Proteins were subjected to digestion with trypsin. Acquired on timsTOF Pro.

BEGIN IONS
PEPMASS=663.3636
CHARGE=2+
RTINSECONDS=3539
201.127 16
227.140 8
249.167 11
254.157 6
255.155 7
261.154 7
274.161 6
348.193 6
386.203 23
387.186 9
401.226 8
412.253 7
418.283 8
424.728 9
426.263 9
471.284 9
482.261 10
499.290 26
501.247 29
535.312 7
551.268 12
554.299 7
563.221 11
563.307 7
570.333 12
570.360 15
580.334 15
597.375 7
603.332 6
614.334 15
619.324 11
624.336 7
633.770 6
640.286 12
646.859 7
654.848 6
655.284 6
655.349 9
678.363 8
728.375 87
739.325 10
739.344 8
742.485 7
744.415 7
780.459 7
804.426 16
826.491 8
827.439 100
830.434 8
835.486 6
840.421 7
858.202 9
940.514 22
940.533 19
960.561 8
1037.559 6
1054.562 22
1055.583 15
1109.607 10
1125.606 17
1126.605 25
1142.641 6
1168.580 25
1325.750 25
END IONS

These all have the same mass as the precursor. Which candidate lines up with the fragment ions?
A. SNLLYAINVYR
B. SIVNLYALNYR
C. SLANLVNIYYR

Option C, SLANLVNIYYR.

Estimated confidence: firm
Labelled peaks: b2 (201.127), b4 (386.203), int. LANL (412.253), b5-NH3 (482.261), b5 (499.290), y3 (501.247), y9²⁺ (563.307), b6-H2O (580.334), y4 (614.334), p-NH3²⁺ (654.848), p-NH3²⁺+i (655.349), y5 (728.375), y6 (827.439), y7 (940.533), y8-NH3 (1037.559), y8 (1054.562), y9 (1125.606)